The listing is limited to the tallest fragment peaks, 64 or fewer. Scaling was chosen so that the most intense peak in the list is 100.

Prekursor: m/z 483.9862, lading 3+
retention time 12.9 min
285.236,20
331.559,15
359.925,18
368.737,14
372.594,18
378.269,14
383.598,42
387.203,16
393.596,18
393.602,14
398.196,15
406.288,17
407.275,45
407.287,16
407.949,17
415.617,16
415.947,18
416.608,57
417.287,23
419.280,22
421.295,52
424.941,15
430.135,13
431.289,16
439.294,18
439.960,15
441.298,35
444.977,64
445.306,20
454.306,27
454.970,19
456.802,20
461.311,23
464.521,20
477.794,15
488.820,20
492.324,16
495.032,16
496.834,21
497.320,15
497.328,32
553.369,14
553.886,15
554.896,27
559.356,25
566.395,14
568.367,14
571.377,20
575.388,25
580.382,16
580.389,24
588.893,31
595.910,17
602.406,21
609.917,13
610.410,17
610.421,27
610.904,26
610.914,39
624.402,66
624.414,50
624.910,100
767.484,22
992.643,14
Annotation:
368.737 → b7²⁺
441.298 → y9-NH3²⁺
496.834 → b9²⁺
553.369 → b10²⁺
580.382 → b11-NH3²⁺
588.893 → b11²⁺
624.402 → b12²⁺
992.643 → b9
Top candidate: RAARPLAKKIAALA, 90%
Mods: none; Chemical formula: C65H120N22O15; Theoretical neutral mass: 1448.9304 Da; Matched intensity: 14%; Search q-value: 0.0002; Source protein: Liver carboxylesterase 1 (Ces1, Q8VCC2); Protein's organism: Mus musculus; Precursor neutral mass: 1448.937 Da

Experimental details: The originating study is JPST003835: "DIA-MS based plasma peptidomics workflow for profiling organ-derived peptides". The sample was obtained from Mus musculus. Sample details: material: liver; extract: endogenous peptide extract. The peptides were measured without protease digestion. Spectrometer: timsTOF HT.